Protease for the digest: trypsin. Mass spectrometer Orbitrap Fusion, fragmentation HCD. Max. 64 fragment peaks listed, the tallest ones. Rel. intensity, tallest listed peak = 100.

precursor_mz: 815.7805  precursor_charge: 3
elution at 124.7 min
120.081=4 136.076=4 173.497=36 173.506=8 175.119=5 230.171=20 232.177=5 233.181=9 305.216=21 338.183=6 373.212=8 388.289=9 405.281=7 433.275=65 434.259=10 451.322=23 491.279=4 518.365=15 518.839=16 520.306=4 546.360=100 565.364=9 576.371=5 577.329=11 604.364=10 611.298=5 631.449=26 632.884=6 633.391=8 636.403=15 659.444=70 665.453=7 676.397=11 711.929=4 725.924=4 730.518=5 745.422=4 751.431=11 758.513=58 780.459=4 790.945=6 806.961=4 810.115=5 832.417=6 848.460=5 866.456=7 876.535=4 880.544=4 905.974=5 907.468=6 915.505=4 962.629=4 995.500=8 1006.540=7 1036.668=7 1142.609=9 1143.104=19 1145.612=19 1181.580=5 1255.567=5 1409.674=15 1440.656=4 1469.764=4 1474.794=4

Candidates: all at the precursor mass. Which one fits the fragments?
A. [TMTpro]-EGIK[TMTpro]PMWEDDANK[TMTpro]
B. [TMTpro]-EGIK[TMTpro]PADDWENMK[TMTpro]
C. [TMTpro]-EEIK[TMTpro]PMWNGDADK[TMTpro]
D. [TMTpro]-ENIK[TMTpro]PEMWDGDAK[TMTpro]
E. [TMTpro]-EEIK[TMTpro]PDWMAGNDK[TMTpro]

Answer: A

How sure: near certain, 99%
Fragment ions: [(305.22, "tag ion"), (434.26, "b1"), (451.32, "y1"), (491.28, "b2"), (518.84, "b4^2"), (565.36, "y2"), (576.37, "a3"), (604.36, "b3"), (632.88, "b6^2"), (633.39, "b6^2+i"), (636.40, "y3"), (725.92, "b7^2"), (751.43, "y4"), (810.12, "precursor-NH3^3"), (866.46, "y5"), (995.50, "y6"), (1006.54, "y12^2"), (1036.67, "b4"), (1181.58, "y7"), (1409.67, "y9")]